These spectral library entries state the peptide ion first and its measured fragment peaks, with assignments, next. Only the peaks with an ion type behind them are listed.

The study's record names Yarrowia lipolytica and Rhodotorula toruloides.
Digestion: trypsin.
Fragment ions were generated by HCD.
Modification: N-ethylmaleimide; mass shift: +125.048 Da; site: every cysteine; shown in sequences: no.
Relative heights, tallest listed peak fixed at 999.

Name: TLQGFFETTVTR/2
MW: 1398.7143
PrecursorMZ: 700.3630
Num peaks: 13
120.080 274 immonium F
175.118 280 y1
187.143 644 a2
215.137 458 b2
577.327 239 y5
584.291 629 y10-H2O²⁺
593.297 357 y10²⁺
706.373 371 y6
853.440 622 y7
1000.510 404 y8
1057.530 999 y9
1168.563 328 y10-NH3
1185.586 742 y10
How sure: near certain, 99%

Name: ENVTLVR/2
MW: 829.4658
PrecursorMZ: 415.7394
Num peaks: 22
173.127 19 int. VT-CO
175.118 250 y1
185.164 133 int. LV-CO
187.143 23 int. TL-CO
201.122 32 int. VT
213.159 40 int. LV
215.138 24 int. TL
216.097 25 a2
226.081 229 b2-H2O
227.065 23 b2-NH3
244.092 162 b2
257.160 57 y2-NH3
274.186 285 y2
294.196 20 y5²⁺
325.149 57 b3-H2O
370.244 21 y3-NH3
387.270 581 y3
426.197 85 b4-H2O
470.306 25 y4-H2O
488.318 999 y4
587.386 358 y5
701.429 67 y6
How sure: near certain, 99%